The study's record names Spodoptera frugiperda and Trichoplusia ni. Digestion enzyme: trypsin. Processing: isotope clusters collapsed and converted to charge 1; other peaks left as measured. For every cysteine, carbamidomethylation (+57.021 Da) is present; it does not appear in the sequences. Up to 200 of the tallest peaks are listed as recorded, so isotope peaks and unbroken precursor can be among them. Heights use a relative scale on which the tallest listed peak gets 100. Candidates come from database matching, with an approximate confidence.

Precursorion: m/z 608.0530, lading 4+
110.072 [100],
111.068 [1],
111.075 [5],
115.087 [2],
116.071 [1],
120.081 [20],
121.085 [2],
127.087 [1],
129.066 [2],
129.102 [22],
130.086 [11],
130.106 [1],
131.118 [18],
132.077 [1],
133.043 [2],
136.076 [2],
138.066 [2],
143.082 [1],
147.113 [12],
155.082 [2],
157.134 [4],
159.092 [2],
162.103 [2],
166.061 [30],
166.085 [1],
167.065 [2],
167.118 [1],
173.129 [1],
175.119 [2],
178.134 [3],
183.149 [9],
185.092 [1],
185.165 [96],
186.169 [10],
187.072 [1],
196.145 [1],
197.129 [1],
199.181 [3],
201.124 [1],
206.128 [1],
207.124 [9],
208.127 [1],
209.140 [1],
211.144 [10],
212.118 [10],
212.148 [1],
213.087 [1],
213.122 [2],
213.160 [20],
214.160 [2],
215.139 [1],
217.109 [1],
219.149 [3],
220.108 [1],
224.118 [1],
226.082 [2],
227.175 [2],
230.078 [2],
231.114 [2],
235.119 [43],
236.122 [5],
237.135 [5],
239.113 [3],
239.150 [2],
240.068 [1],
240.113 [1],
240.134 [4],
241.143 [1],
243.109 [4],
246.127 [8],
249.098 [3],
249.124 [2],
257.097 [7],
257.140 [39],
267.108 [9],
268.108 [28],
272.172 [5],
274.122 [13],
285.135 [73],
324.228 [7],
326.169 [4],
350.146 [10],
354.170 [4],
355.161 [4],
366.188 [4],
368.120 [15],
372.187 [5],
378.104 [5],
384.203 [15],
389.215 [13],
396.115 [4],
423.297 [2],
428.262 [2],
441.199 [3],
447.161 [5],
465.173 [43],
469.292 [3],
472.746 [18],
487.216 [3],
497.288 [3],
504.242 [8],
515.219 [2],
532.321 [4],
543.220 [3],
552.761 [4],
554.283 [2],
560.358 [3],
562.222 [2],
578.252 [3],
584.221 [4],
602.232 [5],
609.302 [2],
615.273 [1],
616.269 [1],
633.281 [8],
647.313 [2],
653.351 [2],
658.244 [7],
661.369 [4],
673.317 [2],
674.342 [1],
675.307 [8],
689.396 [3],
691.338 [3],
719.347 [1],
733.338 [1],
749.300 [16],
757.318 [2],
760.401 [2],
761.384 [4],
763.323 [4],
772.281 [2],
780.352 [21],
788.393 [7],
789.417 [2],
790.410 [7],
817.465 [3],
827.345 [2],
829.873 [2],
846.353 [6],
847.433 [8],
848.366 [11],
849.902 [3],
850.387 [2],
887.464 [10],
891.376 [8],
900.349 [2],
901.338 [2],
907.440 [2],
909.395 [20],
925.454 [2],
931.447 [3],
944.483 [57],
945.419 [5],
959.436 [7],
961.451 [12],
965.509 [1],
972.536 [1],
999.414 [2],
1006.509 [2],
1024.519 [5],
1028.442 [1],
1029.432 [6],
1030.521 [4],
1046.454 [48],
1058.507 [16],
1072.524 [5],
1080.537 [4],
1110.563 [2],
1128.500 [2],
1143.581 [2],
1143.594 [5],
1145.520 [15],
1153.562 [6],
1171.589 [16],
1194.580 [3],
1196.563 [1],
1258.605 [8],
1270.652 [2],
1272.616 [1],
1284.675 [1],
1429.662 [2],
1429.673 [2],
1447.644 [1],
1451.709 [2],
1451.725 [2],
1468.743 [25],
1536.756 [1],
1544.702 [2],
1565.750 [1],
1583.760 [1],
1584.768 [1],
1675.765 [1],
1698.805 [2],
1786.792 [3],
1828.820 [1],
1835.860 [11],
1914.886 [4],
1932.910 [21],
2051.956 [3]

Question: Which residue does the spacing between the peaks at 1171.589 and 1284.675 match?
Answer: The distance between the peaks is 113.086, which fits the residue mass of leucine or isoleucine (L/I), 113.084.

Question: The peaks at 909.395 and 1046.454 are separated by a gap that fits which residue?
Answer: A gap of 137.059 fits histidine (H), residue mass 137.059.

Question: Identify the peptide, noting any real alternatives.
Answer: LVFHPHDDPLLVHEFEDNQK (prob. 99%)

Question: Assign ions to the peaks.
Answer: 110.072 imm(H); 111.075 imm(H) isotope; 120.081 imm(F); 121.085 imm(F) isotope; 129.102 y1-H2O; 130.086 y1-NH3; 130.106 y1-H2O isotope; 147.113 y1; 183.149 int PL-CO; 185.092 int DP-CO; 185.165 a2; 186.169 a2 isotope; 199.181 int LL-CO; 207.124 int HP-CO; 208.127 int HP-CO isotope; 209.140 int VH-CO; 211.144 int PL; 212.148 int PL isotope; 213.087 int DP; 213.160 b2; 227.175 int LL; 230.078 int DN; 235.119 int HP; 236.122 int HP isotope; 237.135 int VH; 239.113 int HE-CO; 243.109 int NQ; 249.098 int HE-H2O; 257.140 int FH-CO; 267.108 int HE; 285.135 int FH; 324.228 int PLL; 326.169 int DPL; 350.146 int PHD; 368.120 int HDD; 372.187 y3-NH3; 384.203 int VFH; 389.215 y3; 423.297 int PLLV; 441.199 int DDPL; 465.173 int PHDD; 469.292 a4; 487.216 y4-NH3; 497.288 b4; 504.242 y4; 515.219 y8-NH3++; 543.220 int HEFE; 560.358 int PLLVH; 562.222 int PHDDP; 615.273 y5-H2O; 633.281 y5; 675.307 int PHDDPL; 689.396 int PLLVHE; 763.323 y6-NH3; 780.352 y6; 849.902 y14++; 909.395 y7; 961.451 b8; 1028.442 y8-H2O; 1029.432 y8-NH3; 1046.454 y8; 1058.507 b9; 1128.500 y9-NH3; 1143.594 a10; 1145.520 y9; 1171.589 b10; 1258.605 y10; 1284.675 b11; 1451.709 y12-NH3; 1468.743 y12; 1565.750 y13-H2O; 1583.760 y13; 1584.768 y13 isotope; 1698.805 y14; 1835.860 y15; 1914.886 y16-H2O; 1932.910 y16; 2051.956 y17-H2O

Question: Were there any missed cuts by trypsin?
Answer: None.

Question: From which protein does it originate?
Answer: DNA topoisomerase 2 (LOC118272495, A0A2H1VFE3, Spodoptera frugiperda), residues 823 to 842.